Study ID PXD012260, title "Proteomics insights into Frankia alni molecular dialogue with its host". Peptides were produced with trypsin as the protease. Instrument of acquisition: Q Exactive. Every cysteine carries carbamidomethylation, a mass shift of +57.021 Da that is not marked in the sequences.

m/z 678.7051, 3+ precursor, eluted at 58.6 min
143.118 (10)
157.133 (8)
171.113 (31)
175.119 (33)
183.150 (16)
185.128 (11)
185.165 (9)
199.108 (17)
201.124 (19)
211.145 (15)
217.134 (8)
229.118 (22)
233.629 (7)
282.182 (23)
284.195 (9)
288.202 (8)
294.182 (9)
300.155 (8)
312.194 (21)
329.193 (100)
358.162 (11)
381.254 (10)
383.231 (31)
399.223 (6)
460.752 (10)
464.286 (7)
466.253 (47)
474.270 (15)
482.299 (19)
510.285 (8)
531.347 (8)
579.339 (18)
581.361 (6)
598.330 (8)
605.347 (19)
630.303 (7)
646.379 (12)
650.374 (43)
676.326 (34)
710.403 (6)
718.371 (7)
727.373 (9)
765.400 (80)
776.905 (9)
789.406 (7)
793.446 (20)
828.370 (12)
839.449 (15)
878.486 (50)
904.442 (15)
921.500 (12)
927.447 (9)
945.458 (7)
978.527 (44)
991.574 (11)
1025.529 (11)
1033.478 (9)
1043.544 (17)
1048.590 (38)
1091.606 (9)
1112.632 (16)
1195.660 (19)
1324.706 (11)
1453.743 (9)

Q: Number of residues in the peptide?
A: A total of 19 residues.

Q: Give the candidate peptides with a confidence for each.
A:
1) TPLAVVEEFGLIDALHPGR (confidence 0.99)

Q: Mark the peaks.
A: 157.133 [int LA-CO] | 171.113 [a2] | 175.119 [y1] | 183.150 [int PL-CO] | 185.128 [int LA] | 199.108 [b2] | 211.145 [int PL] | 233.629 [y4 2+] | 282.182 [int PLA] | 284.195 [a3] | 294.182 [b3-H2O] | 300.155 [int IDA] | 312.194 [b3] | 329.193 [y3] | 358.162 [int VEE] | 383.231 [b4] | 399.223 [int AVVE] | 464.286 [b5-H2O] | 466.253 [y4] | 482.299 [b5] | 579.339 [y5] | 581.361 [b6] | 598.330 [y11 2+] | 650.374 [y6] | 710.403 [b7] | 718.371 [y13-H2O 2+] | 727.373 [y13 2+] | 765.400 [y7] | 776.905 [y14 2+] | 839.449 [b8] | 878.486 [y8] | 921.500 [b18-H2O 2+] | 991.574 [y9] | 1025.529 [b10-H2O] | 1043.544 [b10] | 1048.590 [y10] | 1195.660 [y11] | 1324.706 [y12] | 1453.743 [y13]
Another precursor seems to contribute: LDTGVESGSVIGGAFDSLLAK [z=3] - 229.118 [b2] | 531.347 [y5] | 646.379 [y6] | 793.446 [y7] | 945.458 [b10] | 978.527 [y10] | 1091.606 [y11]